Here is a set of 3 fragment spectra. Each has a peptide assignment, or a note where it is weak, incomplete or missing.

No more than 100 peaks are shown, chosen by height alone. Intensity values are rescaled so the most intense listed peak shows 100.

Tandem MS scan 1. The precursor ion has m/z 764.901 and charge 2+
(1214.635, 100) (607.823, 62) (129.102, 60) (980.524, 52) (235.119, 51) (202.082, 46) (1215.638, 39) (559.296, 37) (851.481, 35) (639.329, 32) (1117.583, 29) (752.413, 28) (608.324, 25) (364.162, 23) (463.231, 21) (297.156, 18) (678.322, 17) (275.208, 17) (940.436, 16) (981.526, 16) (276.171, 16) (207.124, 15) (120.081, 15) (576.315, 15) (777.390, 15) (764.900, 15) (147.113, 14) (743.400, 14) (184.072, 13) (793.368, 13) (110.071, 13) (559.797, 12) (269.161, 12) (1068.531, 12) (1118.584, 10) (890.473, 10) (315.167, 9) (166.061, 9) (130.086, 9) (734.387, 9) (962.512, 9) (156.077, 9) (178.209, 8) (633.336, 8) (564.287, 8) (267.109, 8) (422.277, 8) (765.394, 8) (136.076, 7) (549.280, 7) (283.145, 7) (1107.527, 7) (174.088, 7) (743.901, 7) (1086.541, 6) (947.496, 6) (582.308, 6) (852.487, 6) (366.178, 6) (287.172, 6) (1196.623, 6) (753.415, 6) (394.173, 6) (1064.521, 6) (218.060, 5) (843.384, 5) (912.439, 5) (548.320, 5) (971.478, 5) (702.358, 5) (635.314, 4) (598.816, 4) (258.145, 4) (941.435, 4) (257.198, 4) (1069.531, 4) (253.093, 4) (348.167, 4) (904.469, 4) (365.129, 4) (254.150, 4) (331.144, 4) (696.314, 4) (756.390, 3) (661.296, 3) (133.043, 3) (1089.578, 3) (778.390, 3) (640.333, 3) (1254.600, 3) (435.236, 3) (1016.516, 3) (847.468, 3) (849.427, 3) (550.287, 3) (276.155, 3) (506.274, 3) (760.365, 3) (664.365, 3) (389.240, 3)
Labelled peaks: 147.113 y1 +K; 275.208 y2 +K; 422.277 y3 +F; 582.308 y4 +C(cam); 639.329 y5 +G; 752.413 y6 +I; 851.481 y7 +V; 980.524 y8 +E; 1117.583 y9 +H; 559.296 y9^2; 1214.635 y10 +P; 607.823 y10^2; 664.365 y11^2 +L; 129.102 y1-H2O; 130.086 y1-NH3; 257.198 y2-H2O; 962.512 y8-H2O; 1196.623 y10-H2O; 598.816 y10-H2O^2; 207.124 int PH-CO; 218.060 int GC(cam); 235.119 int PH; 267.109 int HE; 276.171 int FK; 331.144 int IGC(cam); 348.167 int HEV-H2O; 364.162 int PHE; 365.129 int GC(cam)F; 366.178 int HEV; 463.231 int PHEV; 576.315 int PHEVI; 633.336 int PHEVIG; 110.071 imm H; 120.081 imm F; 133.043 imm C(cam); 559.797 y9^2 13C; 608.324 y10^2 13C; 640.333 y5 13C; 753.415 y6 13C; 852.487 y7 13C; 981.526 y8 13C; 1118.584 y9 13C; 1215.638 y10 13C
Sequence: (ac)-GTLPHEVIGC(cam)FKK isolated at M+1 (prob. 90%)
Explained intensity: 66%

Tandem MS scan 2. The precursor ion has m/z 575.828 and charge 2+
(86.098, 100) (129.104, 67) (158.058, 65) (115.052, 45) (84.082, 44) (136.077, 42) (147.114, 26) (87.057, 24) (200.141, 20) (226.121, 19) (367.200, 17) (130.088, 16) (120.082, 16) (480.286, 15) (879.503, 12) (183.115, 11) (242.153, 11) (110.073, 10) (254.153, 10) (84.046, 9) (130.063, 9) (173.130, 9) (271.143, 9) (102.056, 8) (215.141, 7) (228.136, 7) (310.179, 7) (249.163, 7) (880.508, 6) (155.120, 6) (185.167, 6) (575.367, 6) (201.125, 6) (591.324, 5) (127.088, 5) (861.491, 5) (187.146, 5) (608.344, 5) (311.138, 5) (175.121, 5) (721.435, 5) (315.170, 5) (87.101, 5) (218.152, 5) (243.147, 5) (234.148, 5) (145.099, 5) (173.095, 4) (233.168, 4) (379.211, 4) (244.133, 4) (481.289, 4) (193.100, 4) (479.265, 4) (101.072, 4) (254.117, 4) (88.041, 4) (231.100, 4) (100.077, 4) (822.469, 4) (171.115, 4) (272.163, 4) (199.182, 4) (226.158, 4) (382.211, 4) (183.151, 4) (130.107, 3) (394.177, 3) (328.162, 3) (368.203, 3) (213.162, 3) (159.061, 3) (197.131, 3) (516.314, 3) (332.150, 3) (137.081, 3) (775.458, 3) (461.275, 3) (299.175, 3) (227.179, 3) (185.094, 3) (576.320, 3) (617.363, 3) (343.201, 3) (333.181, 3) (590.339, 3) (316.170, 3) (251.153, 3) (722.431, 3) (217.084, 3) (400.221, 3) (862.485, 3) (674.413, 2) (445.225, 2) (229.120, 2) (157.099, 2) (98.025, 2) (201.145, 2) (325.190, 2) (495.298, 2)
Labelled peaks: 147.114 y1 +K; 310.179 y2 +Y; 367.200 y3 +G; 480.286 y4 +L; 608.344 y5 +Q; 721.435 y6 +I; 822.469 y7 +T; 879.503 y8 +G; 129.104 y1-H2O; 130.088 y1-NH3; 591.324 y5-NH3; 861.491 y8-H2O; 242.153 a2; 299.175 a3; 254.153 int IGT-H2O; 272.163 int IGT; 325.190 int TIQ-H2O; 343.201 int TIQ; 400.221 int GTIQ; 84.046 imm Q-NH3; 84.082 imm K-NH3; 86.098 imm L/I; 87.057 imm N; 101.072 imm Q; 136.077 imm Y; 87.101 imm L/I 13C; 130.107 y1-H2O 13C; 137.081 imm Y 13C; 368.203 y3 13C; 481.289 y4 13C; 722.431 y6 13C; 862.485 y8-H2O 13C; 880.508 y8 13C
Sequence: (ac)-NIGTIQLGYK isolated at M+2 (prob. 85%) / (ac)-N(deam)IGTIQLGYK isolated at M+1 (prob. 15%)
Explained intensity: 52%

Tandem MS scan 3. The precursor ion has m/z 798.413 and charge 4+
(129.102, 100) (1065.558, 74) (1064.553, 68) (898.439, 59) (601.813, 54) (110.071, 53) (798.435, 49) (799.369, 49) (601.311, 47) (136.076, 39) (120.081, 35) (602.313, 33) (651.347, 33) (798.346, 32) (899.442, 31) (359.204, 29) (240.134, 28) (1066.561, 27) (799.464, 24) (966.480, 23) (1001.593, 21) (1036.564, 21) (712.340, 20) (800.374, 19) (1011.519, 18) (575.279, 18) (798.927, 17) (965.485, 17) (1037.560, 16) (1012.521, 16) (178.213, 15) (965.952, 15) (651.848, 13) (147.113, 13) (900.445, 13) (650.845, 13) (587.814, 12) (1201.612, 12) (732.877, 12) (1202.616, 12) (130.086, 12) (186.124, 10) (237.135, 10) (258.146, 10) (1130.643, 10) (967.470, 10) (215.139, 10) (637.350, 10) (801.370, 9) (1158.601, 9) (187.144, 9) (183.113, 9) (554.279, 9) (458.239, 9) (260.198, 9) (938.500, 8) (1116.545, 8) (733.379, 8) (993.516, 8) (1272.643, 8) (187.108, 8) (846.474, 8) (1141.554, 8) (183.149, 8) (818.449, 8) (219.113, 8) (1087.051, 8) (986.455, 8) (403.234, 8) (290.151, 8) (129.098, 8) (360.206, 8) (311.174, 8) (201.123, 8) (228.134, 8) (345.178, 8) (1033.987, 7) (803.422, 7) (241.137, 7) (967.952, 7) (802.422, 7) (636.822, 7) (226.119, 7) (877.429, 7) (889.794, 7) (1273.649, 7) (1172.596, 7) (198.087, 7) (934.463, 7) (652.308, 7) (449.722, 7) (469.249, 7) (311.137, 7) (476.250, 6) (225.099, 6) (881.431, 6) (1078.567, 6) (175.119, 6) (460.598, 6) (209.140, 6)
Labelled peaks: -
Sequence: not identified

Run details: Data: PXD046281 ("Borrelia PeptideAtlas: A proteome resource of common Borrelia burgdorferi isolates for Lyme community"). Sampled organism(s): Borreliella burgdorferi. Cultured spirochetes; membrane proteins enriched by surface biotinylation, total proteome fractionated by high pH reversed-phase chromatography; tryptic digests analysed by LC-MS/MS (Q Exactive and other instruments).